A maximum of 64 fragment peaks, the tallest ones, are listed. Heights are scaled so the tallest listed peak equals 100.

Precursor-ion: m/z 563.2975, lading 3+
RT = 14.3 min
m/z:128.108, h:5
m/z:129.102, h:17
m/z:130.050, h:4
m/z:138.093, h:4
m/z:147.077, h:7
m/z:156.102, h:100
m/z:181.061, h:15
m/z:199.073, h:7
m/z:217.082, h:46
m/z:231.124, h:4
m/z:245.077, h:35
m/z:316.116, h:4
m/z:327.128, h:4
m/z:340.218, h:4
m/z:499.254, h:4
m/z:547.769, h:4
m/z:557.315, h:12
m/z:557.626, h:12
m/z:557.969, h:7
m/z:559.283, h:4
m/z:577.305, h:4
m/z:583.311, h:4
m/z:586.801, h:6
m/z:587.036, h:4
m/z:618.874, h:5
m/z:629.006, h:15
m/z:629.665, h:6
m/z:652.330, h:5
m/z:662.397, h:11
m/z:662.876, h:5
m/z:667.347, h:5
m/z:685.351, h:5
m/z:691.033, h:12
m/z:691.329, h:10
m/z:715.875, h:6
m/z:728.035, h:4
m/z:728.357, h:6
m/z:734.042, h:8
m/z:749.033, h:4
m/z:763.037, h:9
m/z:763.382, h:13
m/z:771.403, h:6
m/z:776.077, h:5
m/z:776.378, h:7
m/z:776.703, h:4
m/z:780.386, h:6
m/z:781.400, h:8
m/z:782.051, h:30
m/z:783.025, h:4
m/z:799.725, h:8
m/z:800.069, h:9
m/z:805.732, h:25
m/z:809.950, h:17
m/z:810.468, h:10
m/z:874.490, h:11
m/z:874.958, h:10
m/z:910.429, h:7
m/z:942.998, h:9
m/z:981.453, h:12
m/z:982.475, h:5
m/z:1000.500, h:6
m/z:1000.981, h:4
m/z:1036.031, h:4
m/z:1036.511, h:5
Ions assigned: 652.330 y5 | 910.429 y7 +EE | 981.453 y8 +A | 547.769 y9(2+) +I | 715.875 y12(2+) +AKH | 780.386 y13(2+) +E | 1036.511 b9 | 147.077 y2-NH3(2+) | 763.382 y6-H2O | 771.403 y13-H2O(2+) | 577.305 b5-NH3 | 557.626 precursor-NH3(3+)
Match: KEAKHIAEEADRKY
Match confidence: fairly confident
Modified residues: none; Monoisotopic mass: 1686.8689 Da; Error: +1.0 ppm; Matched intensity: 13%; Bonds covered: 6 of 13; Order taken from the database: A3-H5, A10-Y14

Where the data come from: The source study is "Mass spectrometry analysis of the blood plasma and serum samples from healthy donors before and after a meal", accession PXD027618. organism=Homo sapiens. Peptides analyzed as is, no protease digest. Source instrument: Q Exactive HF.